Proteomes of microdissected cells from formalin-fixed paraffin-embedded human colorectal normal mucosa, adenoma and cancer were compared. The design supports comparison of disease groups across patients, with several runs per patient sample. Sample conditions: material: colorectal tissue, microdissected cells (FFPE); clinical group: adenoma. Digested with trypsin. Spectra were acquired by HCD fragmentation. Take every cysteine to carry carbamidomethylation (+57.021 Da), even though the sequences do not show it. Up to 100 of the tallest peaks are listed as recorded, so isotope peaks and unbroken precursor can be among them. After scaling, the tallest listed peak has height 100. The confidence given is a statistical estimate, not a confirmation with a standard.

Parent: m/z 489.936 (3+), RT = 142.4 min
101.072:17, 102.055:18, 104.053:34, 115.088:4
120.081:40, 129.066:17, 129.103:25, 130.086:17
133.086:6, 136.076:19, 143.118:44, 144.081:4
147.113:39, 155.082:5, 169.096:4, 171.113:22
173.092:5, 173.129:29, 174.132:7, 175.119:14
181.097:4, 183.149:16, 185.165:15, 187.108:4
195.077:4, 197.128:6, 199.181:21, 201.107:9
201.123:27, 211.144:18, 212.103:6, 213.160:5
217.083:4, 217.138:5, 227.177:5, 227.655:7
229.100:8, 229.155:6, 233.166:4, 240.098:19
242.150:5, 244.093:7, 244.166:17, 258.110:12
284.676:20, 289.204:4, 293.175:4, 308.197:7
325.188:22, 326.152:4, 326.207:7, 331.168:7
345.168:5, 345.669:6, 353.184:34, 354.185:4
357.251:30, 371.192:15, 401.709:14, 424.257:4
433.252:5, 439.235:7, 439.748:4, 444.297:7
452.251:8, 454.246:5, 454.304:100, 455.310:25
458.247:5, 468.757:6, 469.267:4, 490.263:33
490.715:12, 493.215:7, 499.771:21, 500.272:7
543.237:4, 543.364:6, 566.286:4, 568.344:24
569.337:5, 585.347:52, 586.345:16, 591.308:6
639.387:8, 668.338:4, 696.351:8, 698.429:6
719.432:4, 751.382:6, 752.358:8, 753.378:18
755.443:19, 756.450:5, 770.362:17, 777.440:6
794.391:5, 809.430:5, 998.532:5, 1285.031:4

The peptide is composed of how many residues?
Length: 13 residues.

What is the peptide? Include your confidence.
{"EQLVDQGIMPPLK": 0.99}

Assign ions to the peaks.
[(101.072, "Imm-Q"), (102.055, "a1"), (104.053, "Imm-M"), (129.103, "y1-H2O"), (130.086, "y1-NH3"), (147.113, "y1"), (227.655, "y4++"), (240.098, "b2-H2O"), (258.110, "b2"), (293.175, "y5++"), (308.197, "int(PPL)"), (326.152, "int(MPP)"), (353.184, "b3-H2O"), (354.185, "b3-H2O iso1"), (357.251, "y3"), (371.192, "b3"), (439.235, "int(IMPP)"), (452.251, "b4-H2O"), (454.304, "y4"), (455.310, "y4 iso1"), (499.771, "y9++"), (500.272, "y9++ iso1"), (585.347, "y5"), (586.345, "y5 iso1"), (698.429, "y6"), (752.358, "b7-H2O"), (755.443, "y7"), (756.450, "y7 iso1"), (770.362, "b7"), (998.532, "y9")]

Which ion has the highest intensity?
Peak m/z 454.304 -> y4: the last 4 residues (PPLK), charge 1+.